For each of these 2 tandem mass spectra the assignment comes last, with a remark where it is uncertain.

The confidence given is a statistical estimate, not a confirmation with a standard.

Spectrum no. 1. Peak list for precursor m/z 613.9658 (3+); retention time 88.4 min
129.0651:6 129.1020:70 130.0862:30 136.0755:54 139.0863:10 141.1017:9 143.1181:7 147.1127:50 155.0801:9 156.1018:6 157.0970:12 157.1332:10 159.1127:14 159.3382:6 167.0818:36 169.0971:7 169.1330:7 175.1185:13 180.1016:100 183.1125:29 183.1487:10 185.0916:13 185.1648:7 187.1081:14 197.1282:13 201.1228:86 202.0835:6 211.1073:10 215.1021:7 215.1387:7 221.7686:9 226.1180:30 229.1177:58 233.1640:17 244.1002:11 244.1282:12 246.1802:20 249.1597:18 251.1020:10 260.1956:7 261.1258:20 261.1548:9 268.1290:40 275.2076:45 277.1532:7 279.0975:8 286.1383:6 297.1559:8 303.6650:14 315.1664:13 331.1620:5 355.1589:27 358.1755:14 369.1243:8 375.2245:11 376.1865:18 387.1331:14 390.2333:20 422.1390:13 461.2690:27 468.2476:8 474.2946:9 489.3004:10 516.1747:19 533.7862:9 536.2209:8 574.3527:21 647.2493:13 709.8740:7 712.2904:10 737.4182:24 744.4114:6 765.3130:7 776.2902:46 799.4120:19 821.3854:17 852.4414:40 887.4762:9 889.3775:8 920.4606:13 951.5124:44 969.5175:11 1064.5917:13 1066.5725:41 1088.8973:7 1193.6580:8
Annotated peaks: 147.1127: y(1); 275.2076: y(2); 390.2333: y(3); 461.2690: y(4); 574.3527: y(5); 737.4182: y(6); 852.4414: y(7); 951.5124: y(8); 1064.5917: y(9); 261.1258: b(2); 647.2493: b(5); 776.2902: b(6); 889.3775: b(7); 129.1020: y(1)-H2O; 130.0862: y(1)-NH3; 187.1081: y(3)-NH3(2+); 197.1282: b(2)-CH4SO; 712.2904: b(6)-CH4SO; 315.1664: int. ADK; 387.1331: int. C[Carbamidomethyl]PQ[Deamidated]; 516.1747: int. C[Carbamidomethyl]PQ[Deamidated]E; 136.0755: immonium Y
Best hit: LM[Oxidation]C[Carbamidomethyl]PQ[Deamidated]EIVDYIADKK
Probability correct: 90%
Modifications: oxidation on M2, carbamidomethylation on C3 and deamidation on Q5
Formula: C80H130N18O27S2
Matched intensity: 38%
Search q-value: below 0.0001
Taxon: Homo sapiens
Measured neutral mass: 1838.876 Da

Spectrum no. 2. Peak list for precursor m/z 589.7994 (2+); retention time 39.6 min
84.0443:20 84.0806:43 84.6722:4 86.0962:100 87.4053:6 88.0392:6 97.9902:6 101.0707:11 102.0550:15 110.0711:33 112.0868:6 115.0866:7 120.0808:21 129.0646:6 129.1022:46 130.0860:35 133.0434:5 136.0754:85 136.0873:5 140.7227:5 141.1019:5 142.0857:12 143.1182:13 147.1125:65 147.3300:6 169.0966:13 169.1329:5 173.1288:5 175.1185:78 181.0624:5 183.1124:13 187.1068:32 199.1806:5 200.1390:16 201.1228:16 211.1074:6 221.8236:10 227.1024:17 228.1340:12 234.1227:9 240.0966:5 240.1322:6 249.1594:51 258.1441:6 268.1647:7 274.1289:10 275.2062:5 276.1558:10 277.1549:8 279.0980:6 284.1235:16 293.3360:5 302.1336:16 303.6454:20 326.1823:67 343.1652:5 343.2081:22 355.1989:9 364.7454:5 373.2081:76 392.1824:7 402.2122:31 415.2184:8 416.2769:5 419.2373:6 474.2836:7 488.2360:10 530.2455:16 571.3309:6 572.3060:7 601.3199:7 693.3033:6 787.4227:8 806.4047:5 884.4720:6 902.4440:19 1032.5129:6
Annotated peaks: 147.1125: y(1); 276.1558: y(2); 373.2081: y(3); 488.2360: y(4); 601.3199: y(5); 787.4227: y(6); 902.4440: y(7); 277.1549: b(2); 392.1824: b(3); 129.1022: y(1)-H2O; 130.0860: y(1)-NH3; 258.1441: y(2)-H2O; 355.1989: y(3)-H2O; 249.1594: a(2); 415.2184: int. DK[Carboxymethyl]I; 530.2455: int. DK[Carboxymethyl]ID; 84.0443: immonium E-H2O; 84.0806: immonium K-NH3; 86.0962: immonium L/I; 88.0392: immonium D; 102.0550: immonium E; 136.0754: immonium Y
Best hit: LYDK[Carboxymethyl]IDPEK
Probability correct: 75%
Measured neutral mass: 1177.584 Da

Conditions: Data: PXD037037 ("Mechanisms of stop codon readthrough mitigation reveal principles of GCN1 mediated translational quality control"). Species listed for the study: Caenorhabditis elegans and Homo sapiens. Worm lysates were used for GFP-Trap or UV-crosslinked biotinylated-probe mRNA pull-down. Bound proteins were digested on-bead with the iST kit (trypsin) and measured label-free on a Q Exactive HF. Protease used: trypsin. Acquisition details: instrument Q Exactive HF, fragmentation HCD.